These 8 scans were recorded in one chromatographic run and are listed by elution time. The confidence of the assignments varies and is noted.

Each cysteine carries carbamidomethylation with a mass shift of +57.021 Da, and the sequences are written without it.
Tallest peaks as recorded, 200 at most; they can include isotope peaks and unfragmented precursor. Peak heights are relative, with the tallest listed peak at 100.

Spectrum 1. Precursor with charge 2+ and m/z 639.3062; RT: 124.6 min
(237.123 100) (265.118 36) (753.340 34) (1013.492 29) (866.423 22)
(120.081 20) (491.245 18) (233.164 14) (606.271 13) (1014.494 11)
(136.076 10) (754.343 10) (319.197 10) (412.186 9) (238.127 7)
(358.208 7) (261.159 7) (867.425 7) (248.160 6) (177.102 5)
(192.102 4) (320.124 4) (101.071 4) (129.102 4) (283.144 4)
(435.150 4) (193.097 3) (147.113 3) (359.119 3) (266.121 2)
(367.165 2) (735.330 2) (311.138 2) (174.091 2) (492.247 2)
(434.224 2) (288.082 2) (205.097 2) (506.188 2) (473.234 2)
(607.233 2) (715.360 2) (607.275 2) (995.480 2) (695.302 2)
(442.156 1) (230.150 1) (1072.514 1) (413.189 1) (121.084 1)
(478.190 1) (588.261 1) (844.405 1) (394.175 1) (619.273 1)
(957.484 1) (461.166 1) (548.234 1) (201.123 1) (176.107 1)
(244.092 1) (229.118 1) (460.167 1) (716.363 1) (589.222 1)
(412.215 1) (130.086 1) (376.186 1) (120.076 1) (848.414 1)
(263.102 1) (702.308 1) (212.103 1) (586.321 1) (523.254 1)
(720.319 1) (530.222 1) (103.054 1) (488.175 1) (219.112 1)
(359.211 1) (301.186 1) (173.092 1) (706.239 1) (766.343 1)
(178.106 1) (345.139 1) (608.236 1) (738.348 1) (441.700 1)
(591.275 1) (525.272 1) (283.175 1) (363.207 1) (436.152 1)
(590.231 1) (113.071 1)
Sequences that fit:
1. GFDIEELDPNK at M+1 [90%]
Monoisotopic mass: 1275.5983 Da
Backbone bonds with an ion: 8 of 10
Peak annotations:
mz,ion
147.113,y1 +K
358.208,y3 +PN
473.234,y4 +D
586.321,y5 +L
715.360,y6 +E
844.405,y7 +E
957.484,y8 +I
1072.514,y9 +D
205.097,b2 +GF
320.124,b3 +D
129.102,y1-H2O
130.086,y1-NH3
177.102,a2
120.081,immonium F
121.084,immonium F isotope
178.106,a2 isotope
359.211,y3 isotope
716.363,y6 isotope

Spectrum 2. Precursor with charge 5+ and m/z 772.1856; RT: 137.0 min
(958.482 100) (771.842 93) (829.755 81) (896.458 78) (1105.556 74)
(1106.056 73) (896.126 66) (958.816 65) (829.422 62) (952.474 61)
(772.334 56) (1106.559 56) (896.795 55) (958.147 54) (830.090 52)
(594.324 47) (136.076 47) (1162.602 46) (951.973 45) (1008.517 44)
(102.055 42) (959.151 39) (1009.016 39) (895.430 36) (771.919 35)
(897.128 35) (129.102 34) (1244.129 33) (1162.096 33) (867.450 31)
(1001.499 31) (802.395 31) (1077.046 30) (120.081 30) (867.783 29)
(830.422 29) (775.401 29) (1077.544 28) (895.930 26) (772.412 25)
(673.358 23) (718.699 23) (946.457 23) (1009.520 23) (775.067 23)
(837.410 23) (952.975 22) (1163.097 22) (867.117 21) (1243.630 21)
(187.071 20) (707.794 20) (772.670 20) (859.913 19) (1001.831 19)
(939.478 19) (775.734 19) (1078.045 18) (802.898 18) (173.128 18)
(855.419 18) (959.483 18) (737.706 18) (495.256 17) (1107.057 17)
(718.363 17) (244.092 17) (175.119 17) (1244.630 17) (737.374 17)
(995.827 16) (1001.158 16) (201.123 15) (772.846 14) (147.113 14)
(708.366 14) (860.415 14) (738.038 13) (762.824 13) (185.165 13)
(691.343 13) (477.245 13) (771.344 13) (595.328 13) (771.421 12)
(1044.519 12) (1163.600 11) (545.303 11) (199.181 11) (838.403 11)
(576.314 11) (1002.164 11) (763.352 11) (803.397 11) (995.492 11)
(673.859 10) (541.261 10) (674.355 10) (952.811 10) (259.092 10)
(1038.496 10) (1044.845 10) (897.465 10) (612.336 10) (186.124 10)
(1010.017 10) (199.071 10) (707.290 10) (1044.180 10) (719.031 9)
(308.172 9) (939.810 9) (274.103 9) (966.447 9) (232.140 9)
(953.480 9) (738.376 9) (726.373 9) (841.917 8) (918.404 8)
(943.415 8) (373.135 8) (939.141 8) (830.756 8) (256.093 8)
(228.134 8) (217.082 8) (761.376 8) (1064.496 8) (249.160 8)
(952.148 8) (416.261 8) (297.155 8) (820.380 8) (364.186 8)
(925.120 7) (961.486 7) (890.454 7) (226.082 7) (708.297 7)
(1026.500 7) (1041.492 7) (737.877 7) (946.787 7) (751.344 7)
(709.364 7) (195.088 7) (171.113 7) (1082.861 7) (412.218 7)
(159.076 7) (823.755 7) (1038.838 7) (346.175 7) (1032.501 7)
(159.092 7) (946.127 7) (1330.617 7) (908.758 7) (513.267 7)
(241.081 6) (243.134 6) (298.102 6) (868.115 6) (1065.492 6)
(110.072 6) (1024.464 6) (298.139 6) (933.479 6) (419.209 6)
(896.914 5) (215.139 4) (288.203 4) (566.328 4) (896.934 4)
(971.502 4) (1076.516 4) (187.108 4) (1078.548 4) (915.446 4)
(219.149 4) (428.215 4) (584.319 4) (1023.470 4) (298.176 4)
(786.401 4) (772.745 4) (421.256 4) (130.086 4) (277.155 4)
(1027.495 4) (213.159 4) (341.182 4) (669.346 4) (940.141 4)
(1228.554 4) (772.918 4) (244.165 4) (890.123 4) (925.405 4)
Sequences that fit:
1. EGKPTVNEEGESLYLGHLLADEELRN[Deamidated]SLSEEQIR at M+1 [90%]
Monoisotopic mass: 3854.8810 Da
Backbone bonds with an ion: 27 of 33
Peak annotations:
mz,ion
175.119,y1 +R
288.203,y2 +I
416.261,y3 +Q
545.303,y4 +E
761.376,y6 +SE
961.486,y8 +SL
1076.516,y9 +N[Deamidated]
673.358,y11++ +LR
802.395,y13++ +EE
859.913,y14++ +D
895.430,y15++ +A
951.973,y16++ +L
1008.517,y17++ +L
1077.046,y18++ +H
718.363,y18+++
1105.556,y19++ +G
737.374,y19+++
1162.096,y20++ +L
775.067,y20+++
1243.630,y21++ +Y
829.422,y21+++
867.117,y22+++ +L
896.126,y23+++ +S
939.141,y24+++ +E
958.147,y25+++ +G
1001.158,y26+++ +E
1044.180,y27+++ +E
187.071,b2 +EG
412.218,b4 +KP
513.267,b5 +T
612.336,b6 +V
726.373,b7 +N
855.419,b8 +E
428.215,b8++
1041.492,b10 +EG
1032.501,b28+++
297.155,b3-H2O
298.139,b3-NH3
495.256,b5-H2O
594.324,b6-H2O
708.366,b7-H2O
837.410,b8-H2O
419.209,b8-H2O++
966.447,b9-H2O
1023.470,b10-H2O
1024.464,b10-NH3
102.055,a1
159.076,a2
171.113,internal LG
173.128,internal TV-CO
186.124,internal GK
195.088,internal GH
199.071,internal ES-H2O
201.123,internal TV
215.139,internal EL-CO
217.082,internal ES
226.082,internal NE-H2O
241.081,internal EE-H2O
243.134,internal EL
244.092,internal NE
249.160,internal LY-CO
256.093,internal GES-H2O
259.092,internal EE
274.103,internal GES
277.155,internal LY
298.176,internal PTV
308.172,internal LGH
346.175,internal SLY-H2O
364.186,internal SLY
373.135,internal NEE
421.256,internal LGHL
541.261,internal PTVNE
110.072,immonium H
136.076,immonium Y
595.328,b6-H2O isotope
673.859,y11++ isotope
674.355,y11++ 2nd isotope
709.364,b7-H2O isotope
718.699,y18+++ isotope
719.031,y18+++ 2nd isotope
737.706,y19+++ isotope
738.038,y19+++ 2nd isotope
738.376,y19+++ 3rd isotope
775.401,y20+++ isotope
775.734,y20+++ 2nd isotope
802.898,y13++ isotope
803.397,y13++ 2nd isotope
829.755,y21+++ isotope
830.090,y21+++ 2nd isotope
830.422,y21+++ 3rd isotope
860.415,y14++ isotope
867.450,y22+++ isotope
867.783,y22+++ 2nd isotope
868.115,y22+++ 3rd isotope
895.930,y15++ isotope
896.458,y23+++ isotope
896.795,y23+++ 2nd isotope
897.128,y23+++ 3rd isotope
939.478,y24+++ isotope
939.810,y24+++ 2nd isotope
940.141,y24+++ 3rd isotope
952.474,y16++ isotope
952.975,y16++ 2nd isotope
953.480,y16++ 3rd isotope
958.482,y25+++ isotope
958.816,y25+++ 2nd isotope
959.151,y25+++ 3rd isotope
1001.499,y26+++ isotope
1001.831,y26+++ 2nd isotope
1002.164,y26+++ 3rd isotope
1009.016,y17++ isotope
1009.520,y17++ 2nd isotope
1010.017,y17++ 3rd isotope
1044.519,y27+++ isotope
1044.845,y27+++ 2nd isotope
1077.544,y18++ isotope
1078.045,y18++ 2nd isotope
1078.548,y18++ 3rd isotope
1106.056,y19++ isotope
1106.559,y19++ 2nd isotope
1107.057,y19++ 3rd isotope
1162.602,y20++ isotope
1163.097,y20++ 2nd isotope
1163.600,y20++ 3rd isotope
1244.129,y21++ isotope
1244.630,y21++ 2nd isotope

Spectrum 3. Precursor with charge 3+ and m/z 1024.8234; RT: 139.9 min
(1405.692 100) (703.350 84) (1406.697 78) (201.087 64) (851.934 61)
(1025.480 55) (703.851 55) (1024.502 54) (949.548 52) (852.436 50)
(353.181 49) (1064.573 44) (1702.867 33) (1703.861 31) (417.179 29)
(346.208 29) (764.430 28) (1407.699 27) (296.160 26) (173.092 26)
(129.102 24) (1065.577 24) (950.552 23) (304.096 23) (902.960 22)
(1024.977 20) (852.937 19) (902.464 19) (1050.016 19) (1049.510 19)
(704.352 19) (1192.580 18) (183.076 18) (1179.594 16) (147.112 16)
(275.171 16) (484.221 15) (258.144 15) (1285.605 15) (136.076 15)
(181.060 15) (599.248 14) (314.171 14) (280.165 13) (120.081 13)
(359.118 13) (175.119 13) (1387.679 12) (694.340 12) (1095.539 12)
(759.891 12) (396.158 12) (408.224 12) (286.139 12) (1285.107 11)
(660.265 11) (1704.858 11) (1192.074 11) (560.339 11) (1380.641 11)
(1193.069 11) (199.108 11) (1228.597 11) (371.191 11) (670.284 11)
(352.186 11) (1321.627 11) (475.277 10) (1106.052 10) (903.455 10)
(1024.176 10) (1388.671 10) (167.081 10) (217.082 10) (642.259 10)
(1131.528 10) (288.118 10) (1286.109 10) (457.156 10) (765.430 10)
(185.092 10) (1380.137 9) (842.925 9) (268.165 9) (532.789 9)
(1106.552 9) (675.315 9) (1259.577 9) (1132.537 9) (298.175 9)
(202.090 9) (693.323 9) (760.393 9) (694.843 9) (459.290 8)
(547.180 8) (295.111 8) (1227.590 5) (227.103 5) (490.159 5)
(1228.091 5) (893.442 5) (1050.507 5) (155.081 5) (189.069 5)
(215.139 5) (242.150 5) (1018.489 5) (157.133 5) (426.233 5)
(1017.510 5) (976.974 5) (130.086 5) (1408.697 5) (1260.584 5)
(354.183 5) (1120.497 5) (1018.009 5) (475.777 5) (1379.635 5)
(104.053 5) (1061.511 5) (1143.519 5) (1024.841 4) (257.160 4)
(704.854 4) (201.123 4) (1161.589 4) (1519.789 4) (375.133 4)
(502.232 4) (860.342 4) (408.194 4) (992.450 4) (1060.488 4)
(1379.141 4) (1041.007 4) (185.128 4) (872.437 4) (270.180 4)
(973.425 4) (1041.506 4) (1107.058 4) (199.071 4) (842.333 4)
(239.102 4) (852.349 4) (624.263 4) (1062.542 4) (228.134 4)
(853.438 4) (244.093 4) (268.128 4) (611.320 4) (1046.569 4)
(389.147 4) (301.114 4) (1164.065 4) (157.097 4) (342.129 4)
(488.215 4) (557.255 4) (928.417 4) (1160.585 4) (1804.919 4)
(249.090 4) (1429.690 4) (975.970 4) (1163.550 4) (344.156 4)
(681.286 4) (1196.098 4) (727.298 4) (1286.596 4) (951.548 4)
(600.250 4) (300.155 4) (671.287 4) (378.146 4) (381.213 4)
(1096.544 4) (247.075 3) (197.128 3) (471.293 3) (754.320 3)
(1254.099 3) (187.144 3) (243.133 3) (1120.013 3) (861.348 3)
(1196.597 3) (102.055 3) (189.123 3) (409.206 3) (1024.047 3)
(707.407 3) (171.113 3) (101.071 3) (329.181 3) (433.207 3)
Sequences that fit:
1. EAMGMDAGDIFM[Oxidation]TPALPEDN[Deamidated]GKGFTLAQK [90%]
Monoisotopic mass: 3071.3926 Da
Backbone bonds with an ion: 14 of 28
Peak annotations:
mz,ion
147.112,y1 +K
275.171,y2 +Q
346.208,y3 +A
459.290,y4 +L
560.339,y5 +T
707.407,y6 +F
764.430,y7 +G
949.548,y9 +GK
475.277,y9++
1064.573,y10 +N[Deamidated]
532.789,y10++
1179.594,y11 +D
1405.692,y13 +PE
703.350,y13++
759.891,y14++ +L
201.087,b2 +EA
389.147,b4 +MG
129.102,y1-H2O
130.086,y1-NH3
257.160,y2-H2O
258.144,y2-NH3
329.181,y3-NH3
1046.569,y10-H2O
1161.589,y11-H2O
1387.679,y13-H2O
694.340,y13-H2O++
183.076,b2-H2O
102.055,a1
173.092,a2
157.133,internal AL-CO
171.113,internal TP-CO
185.128,internal AL
187.144,internal TL-CO
189.069,internal MG
197.128,internal TL-H2O
199.108,internal TP
215.139,internal TL
227.103,internal PE
244.093,internal DAG
247.075,internal MD
249.090,internal M[Oxidation]T
286.139,internal GDI
295.111,internal FM[Oxidation]
304.096,internal GMD
342.129,internal PED
359.118,internal DAGD
375.133,internal GMDA
378.146,internal FM[Oxidation]T-H2O
396.158,internal FM[Oxidation]T
408.194,internal IFM[Oxidation]
417.179,internal M[Oxidation]TPA
433.207,internal GDIF
457.156,internal PEDN[Deamidated]
101.071,immonium Q
104.053,immonium M
120.081,immonium F
202.090,b2 isotope
475.777,y9++ isotope
694.843,y13-H2O++ isotope
703.851,y13++ isotope
704.352,y13++ 2nd isotope
704.854,y13++ 3rd isotope
760.393,y14++ isotope
765.430,y7 isotope
950.552,y9 isotope
951.548,y9 2nd isotope
1065.577,y10 isotope
1388.671,y13-H2O isotope
1406.697,y13 isotope
1407.699,y13 2nd isotope
1408.697,y13 3rd isotope

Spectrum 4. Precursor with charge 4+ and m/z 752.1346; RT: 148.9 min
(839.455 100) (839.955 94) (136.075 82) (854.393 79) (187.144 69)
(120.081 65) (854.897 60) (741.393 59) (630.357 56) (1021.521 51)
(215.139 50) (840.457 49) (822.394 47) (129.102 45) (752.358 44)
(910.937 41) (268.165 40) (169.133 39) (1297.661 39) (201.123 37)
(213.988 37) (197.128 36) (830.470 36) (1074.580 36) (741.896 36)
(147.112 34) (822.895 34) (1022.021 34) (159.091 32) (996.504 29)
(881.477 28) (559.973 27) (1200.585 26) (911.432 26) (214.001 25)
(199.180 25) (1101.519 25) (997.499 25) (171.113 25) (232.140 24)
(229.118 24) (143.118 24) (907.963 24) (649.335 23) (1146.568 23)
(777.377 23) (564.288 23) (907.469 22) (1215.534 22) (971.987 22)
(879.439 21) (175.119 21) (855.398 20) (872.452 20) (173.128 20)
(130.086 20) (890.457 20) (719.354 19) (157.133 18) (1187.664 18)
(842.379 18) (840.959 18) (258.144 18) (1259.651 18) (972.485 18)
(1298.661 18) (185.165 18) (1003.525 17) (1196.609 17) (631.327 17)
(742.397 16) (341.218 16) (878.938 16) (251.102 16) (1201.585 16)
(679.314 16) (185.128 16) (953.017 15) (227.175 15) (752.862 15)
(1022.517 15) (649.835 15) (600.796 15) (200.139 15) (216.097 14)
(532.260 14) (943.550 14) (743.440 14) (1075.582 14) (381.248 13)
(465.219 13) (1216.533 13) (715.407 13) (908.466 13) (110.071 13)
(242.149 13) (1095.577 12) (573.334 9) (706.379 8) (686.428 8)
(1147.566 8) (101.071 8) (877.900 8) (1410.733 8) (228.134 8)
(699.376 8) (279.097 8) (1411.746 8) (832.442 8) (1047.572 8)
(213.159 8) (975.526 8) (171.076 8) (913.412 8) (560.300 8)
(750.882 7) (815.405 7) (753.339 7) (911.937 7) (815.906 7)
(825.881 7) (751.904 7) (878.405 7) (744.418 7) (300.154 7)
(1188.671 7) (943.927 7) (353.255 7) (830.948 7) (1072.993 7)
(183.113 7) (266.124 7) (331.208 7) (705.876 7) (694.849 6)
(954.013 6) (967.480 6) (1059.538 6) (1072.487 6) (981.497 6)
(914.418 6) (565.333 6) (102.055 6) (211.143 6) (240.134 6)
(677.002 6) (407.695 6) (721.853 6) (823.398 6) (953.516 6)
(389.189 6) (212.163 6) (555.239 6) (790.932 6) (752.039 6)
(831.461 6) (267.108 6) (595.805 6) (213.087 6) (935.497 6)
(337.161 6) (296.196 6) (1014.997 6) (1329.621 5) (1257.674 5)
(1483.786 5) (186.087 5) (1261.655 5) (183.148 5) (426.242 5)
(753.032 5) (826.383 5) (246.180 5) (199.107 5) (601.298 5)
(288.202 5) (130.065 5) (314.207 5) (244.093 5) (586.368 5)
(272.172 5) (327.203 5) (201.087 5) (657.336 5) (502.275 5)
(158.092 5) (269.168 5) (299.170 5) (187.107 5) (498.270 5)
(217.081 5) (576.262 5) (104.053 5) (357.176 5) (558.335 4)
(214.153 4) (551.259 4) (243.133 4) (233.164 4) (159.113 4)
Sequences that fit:
1. AQHQVN[Deamidated]YASTGGLPVALTTVDHLVNWGR [99%]
Monoisotopic mass: 3004.5155 Da
Backbone bonds with an ion: 22 of 27
Peak annotations:
mz,ion
175.119,y1 +R
232.140,y2 +G
532.260,y4 +NW
631.327,y5 +V
744.418,y6 +L
881.477,y7 +H
996.504,y8 +D
1095.577,y9 +V
1196.609,y10 +T
1297.661,y11 +T
649.335,y11++
1410.733,y12 +L
705.876,y12++
741.393,y13++ +A
790.932,y14++ +V
839.455,y15++ +P
559.973,y15+++
953.017,y18++ +GGL
890.457,y25+++
337.161,b3 +AQH
465.219,b4 +Q
564.288,b5 +V
679.314,b6 +N[Deamidated]
842.379,b7 +Y
913.412,b8 +A
1215.534,b12
158.092,y1-NH3
830.948,y15-NH3++
216.097,internal TGG
228.134,internal GGL
268.165,internal GLP
327.203,internal LVN
381.248,internal LPVA
101.071,immonium Q
110.071,immonium H
136.075,immonium Y
159.091,immonium W
269.168,internal GLP isotope
649.835,y11++ isotope
706.379,y12++ isotope
741.896,y13++ isotope
742.397,y13++ 2nd isotope
839.955,y15++ isotope
840.457,y15++ 2nd isotope
840.959,y15++ 3rd isotope
914.418,b8 isotope
953.516,y18++ isotope
954.013,y18++ 2nd isotope
997.499,y8 isotope
1216.533,b12 isotope
1298.661,y11 isotope
1411.746,y12 isotope

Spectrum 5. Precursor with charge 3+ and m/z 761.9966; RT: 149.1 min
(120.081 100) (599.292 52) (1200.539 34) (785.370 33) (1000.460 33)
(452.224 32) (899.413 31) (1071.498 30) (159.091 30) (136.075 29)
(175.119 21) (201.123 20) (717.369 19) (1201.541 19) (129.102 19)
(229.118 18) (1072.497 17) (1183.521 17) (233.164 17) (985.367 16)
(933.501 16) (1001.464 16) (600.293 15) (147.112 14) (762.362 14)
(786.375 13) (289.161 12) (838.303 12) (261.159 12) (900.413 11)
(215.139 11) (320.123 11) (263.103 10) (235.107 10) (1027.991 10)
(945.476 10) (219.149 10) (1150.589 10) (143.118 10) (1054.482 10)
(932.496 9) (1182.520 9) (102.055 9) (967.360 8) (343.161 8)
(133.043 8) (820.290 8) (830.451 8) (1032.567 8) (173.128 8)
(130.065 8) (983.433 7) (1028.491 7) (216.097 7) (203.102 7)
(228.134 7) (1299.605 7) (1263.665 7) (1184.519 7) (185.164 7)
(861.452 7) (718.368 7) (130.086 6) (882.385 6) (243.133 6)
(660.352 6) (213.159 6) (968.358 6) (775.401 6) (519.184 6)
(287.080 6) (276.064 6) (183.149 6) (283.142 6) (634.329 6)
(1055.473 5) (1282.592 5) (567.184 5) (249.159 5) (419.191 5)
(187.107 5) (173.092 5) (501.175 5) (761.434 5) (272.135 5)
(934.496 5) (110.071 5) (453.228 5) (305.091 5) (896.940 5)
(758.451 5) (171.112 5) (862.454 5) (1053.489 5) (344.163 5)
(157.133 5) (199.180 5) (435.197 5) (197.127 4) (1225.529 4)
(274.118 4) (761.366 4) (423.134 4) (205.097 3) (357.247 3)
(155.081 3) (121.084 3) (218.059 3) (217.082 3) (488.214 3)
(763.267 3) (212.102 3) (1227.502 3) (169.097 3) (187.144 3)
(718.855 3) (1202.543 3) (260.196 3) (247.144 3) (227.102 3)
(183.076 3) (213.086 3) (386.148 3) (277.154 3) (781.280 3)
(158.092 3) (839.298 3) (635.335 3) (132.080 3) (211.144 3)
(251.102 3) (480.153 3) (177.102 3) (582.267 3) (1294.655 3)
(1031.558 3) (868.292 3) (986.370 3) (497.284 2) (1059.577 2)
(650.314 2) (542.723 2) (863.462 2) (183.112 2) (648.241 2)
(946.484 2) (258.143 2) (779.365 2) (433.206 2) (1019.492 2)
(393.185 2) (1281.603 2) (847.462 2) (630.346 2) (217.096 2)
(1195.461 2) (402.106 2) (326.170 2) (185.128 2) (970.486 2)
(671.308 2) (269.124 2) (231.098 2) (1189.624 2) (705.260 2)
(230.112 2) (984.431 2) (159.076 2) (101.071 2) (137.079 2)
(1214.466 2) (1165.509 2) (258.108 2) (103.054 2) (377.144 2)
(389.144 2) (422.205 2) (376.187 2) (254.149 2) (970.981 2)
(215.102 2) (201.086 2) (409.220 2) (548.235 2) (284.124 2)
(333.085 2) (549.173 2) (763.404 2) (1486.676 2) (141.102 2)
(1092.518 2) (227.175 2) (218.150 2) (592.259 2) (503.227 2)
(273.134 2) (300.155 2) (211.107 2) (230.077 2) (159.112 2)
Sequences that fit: none found

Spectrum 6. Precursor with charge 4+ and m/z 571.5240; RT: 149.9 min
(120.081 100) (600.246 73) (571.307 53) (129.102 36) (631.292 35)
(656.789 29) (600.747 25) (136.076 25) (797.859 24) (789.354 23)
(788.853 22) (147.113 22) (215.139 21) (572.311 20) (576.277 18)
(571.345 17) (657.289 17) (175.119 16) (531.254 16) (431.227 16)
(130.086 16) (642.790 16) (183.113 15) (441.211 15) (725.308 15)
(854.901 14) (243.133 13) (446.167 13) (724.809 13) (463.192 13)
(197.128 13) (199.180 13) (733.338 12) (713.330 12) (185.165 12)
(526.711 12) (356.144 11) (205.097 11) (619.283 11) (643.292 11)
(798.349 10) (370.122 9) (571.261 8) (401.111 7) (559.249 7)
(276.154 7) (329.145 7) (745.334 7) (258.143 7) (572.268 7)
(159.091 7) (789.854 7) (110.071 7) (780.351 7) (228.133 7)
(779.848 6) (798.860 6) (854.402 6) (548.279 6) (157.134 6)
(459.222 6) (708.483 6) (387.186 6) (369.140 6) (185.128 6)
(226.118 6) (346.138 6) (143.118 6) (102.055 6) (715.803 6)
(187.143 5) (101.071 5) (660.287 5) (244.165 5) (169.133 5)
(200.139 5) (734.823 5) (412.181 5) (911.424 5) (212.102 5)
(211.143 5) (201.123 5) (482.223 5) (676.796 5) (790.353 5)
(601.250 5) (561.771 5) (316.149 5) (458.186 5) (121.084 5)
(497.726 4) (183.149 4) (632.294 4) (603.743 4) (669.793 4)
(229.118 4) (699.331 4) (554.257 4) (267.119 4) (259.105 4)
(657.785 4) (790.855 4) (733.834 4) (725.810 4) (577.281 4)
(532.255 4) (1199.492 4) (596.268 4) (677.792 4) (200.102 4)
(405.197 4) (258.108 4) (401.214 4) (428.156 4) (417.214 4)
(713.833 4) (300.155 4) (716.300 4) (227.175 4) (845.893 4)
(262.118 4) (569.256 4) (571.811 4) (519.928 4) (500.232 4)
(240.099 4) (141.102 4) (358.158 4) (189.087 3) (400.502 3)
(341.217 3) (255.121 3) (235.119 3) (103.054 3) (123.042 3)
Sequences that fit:
1. FGGSNIIEIDDLIINPEEEK, carrying a calcium ion in place of two protons (+37.947 Da) at an undetermined site [90%]
Peak annotations:
mz,ion
147.113,y1 +K
276.154,y2 +E
405.197,y3 +E
631.292,y5 +PE
316.149,y5++
745.334,y6 +N
619.283,y10++
676.796,y11++ +D
733.338,y12++ +I
797.859,y13++ +E
854.402,y14++ +I
205.097,b2 +FG
262.118,b3 +G
463.192,b5 +SN
576.277,b6 +I
1199.492,b11
129.102,y1-H2O
130.086,y1-NH3
258.143,y2-H2O
387.186,y3-H2O
788.853,y13-H2O++
845.893,y14-NH3++
446.167,b5-NH3
559.249,b6-NH3
548.279,a6
259.105,internal GSN
341.217,internal NII
356.144,internal PEE
358.158,internal EID
102.055,immonium E
120.081,immonium F
121.084,immonium F isotope
577.281,b6 isotope
632.294,y5 isotope
733.834,y12++ isotope
789.354,y13-H2O++ isotope
789.854,y13-H2O++ 2nd isotope
790.353,y13-H2O++ 3rd isotope

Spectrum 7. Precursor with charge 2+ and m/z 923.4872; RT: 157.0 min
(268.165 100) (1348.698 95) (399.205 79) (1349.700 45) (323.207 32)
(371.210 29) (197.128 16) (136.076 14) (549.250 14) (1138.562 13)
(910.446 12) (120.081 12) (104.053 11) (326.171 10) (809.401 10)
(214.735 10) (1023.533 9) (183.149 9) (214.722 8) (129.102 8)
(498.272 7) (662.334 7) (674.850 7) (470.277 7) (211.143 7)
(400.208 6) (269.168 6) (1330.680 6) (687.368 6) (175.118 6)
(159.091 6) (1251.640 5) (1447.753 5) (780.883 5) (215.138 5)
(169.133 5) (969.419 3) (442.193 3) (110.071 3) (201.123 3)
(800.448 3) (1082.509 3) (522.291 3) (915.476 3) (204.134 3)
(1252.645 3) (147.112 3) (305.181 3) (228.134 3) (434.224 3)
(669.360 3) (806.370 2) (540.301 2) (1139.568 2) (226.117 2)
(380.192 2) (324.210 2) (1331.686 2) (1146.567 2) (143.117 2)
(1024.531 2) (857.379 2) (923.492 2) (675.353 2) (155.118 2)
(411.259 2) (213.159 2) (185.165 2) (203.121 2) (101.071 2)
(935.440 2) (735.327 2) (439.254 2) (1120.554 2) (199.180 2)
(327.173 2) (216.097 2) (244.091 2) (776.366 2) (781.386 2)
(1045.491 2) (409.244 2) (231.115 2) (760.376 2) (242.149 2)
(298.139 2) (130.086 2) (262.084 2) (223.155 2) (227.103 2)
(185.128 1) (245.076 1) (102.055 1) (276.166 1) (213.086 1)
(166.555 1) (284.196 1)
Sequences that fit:
1. [Delta:H(2)C(2)]-LGAMVPLDLTFIDETGK [90%]
Monoisotopic mass: 1844.9594 Da
Backbone bonds with an ion: 15 of 16
Peak annotations:
mz,ion
147.112,y1 +K
204.134,y2 +G
305.181,y3 +T
434.224,y4 +E
549.250,y5 +D
662.334,y6 +I
809.401,y7 +F
910.446,y8 +T
1023.533,y9 +L
1138.562,y10 +D
1251.640,y11 +L
1348.698,y12 +P
674.850,y12++
1447.753,y13 +V
197.128,b2 +[Delta:H(2)C(2)]-LG
268.165,b3 +A
399.205,b4 +M
498.272,b5 +V
129.102,y1-H2O
130.086,y1-NH3
1120.554,y10-H2O
1330.680,y12-H2O
169.133,a2
371.210,a4
470.277,a5
183.149,internal PL-CO
203.121,internal MV-CO
211.143,internal PL
215.138,internal LT
231.115,internal MV
245.076,internal DE
326.171,internal PLD
439.254,internal PLDL
540.301,internal PLDLT
687.368,internal PLDLTF
102.055,immonium E
104.053,immonium M
120.081,immonium F
269.168,b3 isotope
327.173,internal PLD isotope
400.208,b4 isotope
675.353,y12++ isotope
1024.531,y9 isotope
1139.568,y10 isotope
1252.645,y11 isotope
1331.686,y12-H2O isotope
1349.700,y12 isotope

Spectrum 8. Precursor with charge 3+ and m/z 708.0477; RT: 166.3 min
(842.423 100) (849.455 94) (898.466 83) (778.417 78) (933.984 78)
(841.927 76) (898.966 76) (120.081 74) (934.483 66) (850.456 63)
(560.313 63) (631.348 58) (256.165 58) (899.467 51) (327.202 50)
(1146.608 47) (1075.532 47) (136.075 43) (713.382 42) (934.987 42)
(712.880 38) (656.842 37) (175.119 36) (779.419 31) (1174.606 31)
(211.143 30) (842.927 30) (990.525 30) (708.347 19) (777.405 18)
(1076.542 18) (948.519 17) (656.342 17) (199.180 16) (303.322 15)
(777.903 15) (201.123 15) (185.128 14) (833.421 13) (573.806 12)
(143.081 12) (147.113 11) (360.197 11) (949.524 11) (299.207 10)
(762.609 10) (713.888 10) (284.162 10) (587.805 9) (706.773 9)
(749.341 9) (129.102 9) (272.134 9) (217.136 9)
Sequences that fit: unidentified

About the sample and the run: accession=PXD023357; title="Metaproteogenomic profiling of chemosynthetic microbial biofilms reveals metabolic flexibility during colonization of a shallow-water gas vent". The sample: organism: microbial mat metagenome (Epsilon- and Gammaproteobacteria); material: filamentous microbial biofilm; setting: shallow-water marine gas vent, about 3 m depth; extract: total protein, Laemmli buffer and urea, in-gel trypsin digest; method: label-free nanoLC-MS/MS, C18, Q Exactive HF, data-dependent acquisition. The enzyme used for digestion was trypsin.